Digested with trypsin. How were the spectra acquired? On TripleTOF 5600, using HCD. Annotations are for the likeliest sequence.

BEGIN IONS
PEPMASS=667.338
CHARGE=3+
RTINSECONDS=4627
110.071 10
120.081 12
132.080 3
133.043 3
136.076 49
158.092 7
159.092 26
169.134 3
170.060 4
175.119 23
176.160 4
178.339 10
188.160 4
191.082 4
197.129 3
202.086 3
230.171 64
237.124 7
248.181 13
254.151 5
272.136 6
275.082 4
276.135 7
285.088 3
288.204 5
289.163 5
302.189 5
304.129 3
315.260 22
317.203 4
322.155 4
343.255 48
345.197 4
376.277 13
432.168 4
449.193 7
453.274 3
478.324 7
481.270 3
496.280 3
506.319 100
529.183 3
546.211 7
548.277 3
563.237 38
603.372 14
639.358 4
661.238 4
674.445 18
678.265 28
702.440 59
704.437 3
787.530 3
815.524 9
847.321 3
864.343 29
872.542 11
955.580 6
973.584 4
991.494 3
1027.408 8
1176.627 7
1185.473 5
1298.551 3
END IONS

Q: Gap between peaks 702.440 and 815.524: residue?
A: The distance between the peaks is 113.084, which fits the residue mass of leucine or isoleucine (L/I), 113.084.

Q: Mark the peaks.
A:
175.119 y1 +R
289.163 y2 +N
449.193 y3 +C(cam)
563.237 y4 +N
678.265 y5 +D
864.343 y6 +W
1027.408 y7 +Y
1185.473 y9 +GT
1298.551 y10 +L
343.255 b1 +(tmt)-I
506.319 b2 +Y
603.372 b3 +P
702.440 b4 +V
815.524 b5 +L
872.542 b6 +G
158.092 y1-NH3
272.136 y2-NH3
432.168 y3-NH3
546.211 y4-NH3
661.238 y5-NH3
847.321 y6-NH3
955.580 b7-H2O
315.260 a1
478.324 a2
674.445 a4
787.530 a5
169.134 internal PV-CO
197.129 internal PV
275.082 internal NC(cam)
133.043 immonium C(cam)
136.076 immonium Y
159.092 immonium W
230.171 cleaved tag

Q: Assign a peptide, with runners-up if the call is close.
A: (tmt)-IYPVLGTYWDNC(cam)NR
How sure: 99%
Runners-up: none

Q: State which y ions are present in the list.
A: y1, y2, y3, y4, y5, y6, y7, y9 and y10.